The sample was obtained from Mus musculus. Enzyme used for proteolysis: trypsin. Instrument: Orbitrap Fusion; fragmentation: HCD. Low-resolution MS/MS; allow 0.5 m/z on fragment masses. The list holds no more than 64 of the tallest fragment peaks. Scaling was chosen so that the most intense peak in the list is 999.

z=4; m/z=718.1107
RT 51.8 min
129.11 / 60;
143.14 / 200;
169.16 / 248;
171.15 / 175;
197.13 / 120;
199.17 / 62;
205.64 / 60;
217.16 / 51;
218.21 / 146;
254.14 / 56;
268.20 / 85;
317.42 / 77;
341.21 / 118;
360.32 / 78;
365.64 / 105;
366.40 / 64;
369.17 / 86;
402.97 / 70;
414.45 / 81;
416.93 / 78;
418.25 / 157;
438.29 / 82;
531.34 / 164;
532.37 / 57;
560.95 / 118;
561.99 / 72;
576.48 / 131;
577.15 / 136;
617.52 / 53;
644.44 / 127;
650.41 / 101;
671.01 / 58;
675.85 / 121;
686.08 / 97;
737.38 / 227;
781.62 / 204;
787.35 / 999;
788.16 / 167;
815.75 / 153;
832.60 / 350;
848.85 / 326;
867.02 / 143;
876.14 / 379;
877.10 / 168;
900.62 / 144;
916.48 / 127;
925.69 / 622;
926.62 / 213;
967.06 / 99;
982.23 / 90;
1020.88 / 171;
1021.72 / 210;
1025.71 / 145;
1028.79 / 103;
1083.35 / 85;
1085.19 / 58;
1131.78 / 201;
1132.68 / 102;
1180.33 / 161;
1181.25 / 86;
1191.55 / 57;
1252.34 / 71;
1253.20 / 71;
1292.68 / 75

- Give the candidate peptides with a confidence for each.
  GLPVGSPPDSIVSPHHTSEDSELIAEAK, probability 99%

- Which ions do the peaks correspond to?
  {"129.11": "y1-H2O", "143.14": "a2", "171.15": "b2", "218.21": "y2", "268.20": "b3", "418.25": "y4", "531.34": "y5", "532.37": "y5+i", "617.52": "y17^3", "644.44": "y6", "671.01": "b20^3", "787.35": "y22^3", "832.60": "y15^2", "867.02": "y16-H2O^2", "876.14": "y16^2", "900.62": "y26^3", "916.48": "y17-H2O^2", "925.69": "y17^2", "982.23": "y18^2", "1025.71": "y19^2", "1083.35": "y20^2", "1131.78": "y21^2", "1180.33": "y22^2", "1191.55": "y11", "1252.34": "y24^2", "1292.68": "y12"}

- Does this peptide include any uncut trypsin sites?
  There are none.

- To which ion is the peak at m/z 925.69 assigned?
  m/z 925.69 is y17^2: the last 17 residues (VSPHHTSEDSELIAEAK), charge 2+.